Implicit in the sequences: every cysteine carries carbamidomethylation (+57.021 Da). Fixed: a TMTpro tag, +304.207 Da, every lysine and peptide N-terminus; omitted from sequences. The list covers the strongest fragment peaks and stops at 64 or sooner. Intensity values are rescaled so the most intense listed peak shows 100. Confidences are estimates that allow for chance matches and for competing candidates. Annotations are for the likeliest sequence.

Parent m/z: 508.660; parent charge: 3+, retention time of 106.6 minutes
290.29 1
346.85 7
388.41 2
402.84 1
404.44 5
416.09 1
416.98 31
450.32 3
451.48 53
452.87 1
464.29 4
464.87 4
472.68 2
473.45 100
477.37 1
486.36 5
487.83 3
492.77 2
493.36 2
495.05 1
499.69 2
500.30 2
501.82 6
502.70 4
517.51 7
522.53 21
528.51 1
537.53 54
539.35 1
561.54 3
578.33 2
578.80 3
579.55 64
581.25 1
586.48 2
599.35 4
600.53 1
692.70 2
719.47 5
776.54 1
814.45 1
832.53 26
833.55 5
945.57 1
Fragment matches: [(451.48, "y1"), (522.53, "y2"), (579.55, "y3"), (692.70, "y4"), (346.85, "y4++"), (404.44, "b1"), (517.51, "b2"), (719.47, "b4"), (832.53, "b5"), (416.98, "b5++"), (473.45, "b6++"), (537.53, "b8++"), (833.55, "b5 13C")]
Peptide: VISDLLGAK 99%
Modified residues: only the fixed ones; Formula: C57[13C]14H124N12[15N]4O19; Monoisotopic mass: 1522.9580 Da; Explained intensity: 85%; Bond coverage: 7 of 8; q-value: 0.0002; Taxon: Mus musculus; Neutral mass: 1522.958 Da; Residues the ladder does not order: S3-D4

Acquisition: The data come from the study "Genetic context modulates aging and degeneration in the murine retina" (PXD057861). Sample species: Mus musculus. Proteins were subjected to digestion with trypsin. Spectra from Orbitrap Eclipse, fragmentation method CID. Fragment m/z values are accurate only to about 0.5.